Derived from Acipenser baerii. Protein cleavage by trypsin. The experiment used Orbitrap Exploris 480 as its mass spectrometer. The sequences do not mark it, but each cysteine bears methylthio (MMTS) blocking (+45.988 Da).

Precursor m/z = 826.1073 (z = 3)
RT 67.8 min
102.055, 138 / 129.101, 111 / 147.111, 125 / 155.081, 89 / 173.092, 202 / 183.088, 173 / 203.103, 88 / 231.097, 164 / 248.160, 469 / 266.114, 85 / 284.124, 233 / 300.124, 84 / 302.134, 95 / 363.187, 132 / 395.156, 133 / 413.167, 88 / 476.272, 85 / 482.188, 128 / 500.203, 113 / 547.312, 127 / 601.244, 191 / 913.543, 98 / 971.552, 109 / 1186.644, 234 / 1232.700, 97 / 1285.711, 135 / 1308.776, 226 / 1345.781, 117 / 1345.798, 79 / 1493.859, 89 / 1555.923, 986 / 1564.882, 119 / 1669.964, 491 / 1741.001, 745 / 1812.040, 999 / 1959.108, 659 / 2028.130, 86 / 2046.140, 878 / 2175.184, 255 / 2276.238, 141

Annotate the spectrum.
{"147.111": "y1 +K", "248.160": "y2 +T", "363.187": "y3 +D", "476.272": "y4 +L", "547.312": "y5 +A", "913.543": "y9", "1232.700": "y11 +YR", "1345.781": "y12 +L", "1555.923": "y14 +PI", "1669.964": "y15 +N", "1741.001": "y16 +A", "1812.040": "y17 +A", "1959.108": "y18 +F", "2046.140": "y19 +S", "2175.184": "y20 +E", "2276.238": "y21 +T", "302.134": "b3 +EAT", "129.101": "y1-18", "971.552": "y18-17^2+", "2028.130": "y19-18", "284.124": "b3-18", "413.167": "b4-18", "500.203": "b5-18", "102.055": "a1", "173.092": "a2", "203.103": "internal TE-28", "231.097": "internal TE"}

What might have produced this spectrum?
EATESFAANPILYRPVAVALDTK 99%

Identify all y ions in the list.
y1, y2, y3, y4, y5, y9, y11, y12, y14, y15, y16, y17, y18, y19, y20 and y21.

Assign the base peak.
m/z 1812.040 is identified as y17, representing the last 17 residues (AANPILYRPVAVALDTK), charge 1+.

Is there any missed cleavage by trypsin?
No missed sites.

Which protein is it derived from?
Pyruvate kinase (EOD39_14395, A0A444UG02, Acipenser ruthenus), residues 96 to 118 (shared; other genes: 2).